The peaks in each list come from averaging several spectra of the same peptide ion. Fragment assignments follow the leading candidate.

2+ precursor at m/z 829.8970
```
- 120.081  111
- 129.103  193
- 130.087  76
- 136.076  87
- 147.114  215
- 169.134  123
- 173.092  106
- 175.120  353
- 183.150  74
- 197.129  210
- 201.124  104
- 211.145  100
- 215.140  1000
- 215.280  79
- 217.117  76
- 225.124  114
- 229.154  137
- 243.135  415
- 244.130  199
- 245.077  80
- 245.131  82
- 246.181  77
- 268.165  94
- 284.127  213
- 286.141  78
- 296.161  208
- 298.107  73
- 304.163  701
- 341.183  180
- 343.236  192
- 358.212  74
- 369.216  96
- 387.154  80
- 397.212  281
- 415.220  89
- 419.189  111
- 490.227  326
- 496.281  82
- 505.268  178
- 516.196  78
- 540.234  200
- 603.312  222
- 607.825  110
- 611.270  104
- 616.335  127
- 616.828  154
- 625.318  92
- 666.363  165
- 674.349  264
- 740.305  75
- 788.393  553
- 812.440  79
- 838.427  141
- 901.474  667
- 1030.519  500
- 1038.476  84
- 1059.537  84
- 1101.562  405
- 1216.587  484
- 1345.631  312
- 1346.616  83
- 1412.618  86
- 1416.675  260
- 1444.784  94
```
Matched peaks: 175.120: y1 +R | 304.163: y2 +E | 603.312: y5 +VAD[Methyl] | 674.349: y6 +A | 788.393: y7 +N | 901.474: y8 +L | 1030.519: y9 +E | 1101.562: y10 +A | 1216.587: y11 +D | 1345.631: y12 +E | 1416.675: y13 +A | 243.135: b2 +EL | 225.124: b2-H2O | 296.161: b3-H2O | 540.234: b5-H2O | 611.270: b6-H2O | 740.305: b7-H2O | 1038.476: b10-H2O | 215.140: a2 | 245.077: internal ED | 387.154: internal AEDA | 1346.616: y12 M+1
Shortlist:
1. ELAEDAELNAVAD[Methyl]ER - 98%
Modifications: methylation on D13 | Calculated mass: 1657.7795 Da | Bonds covered: 11 of 14 | Order taken from the database: E1-L2, V11-D13

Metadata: Organism of origin: Escherichia coli. Fragmentation = HCD.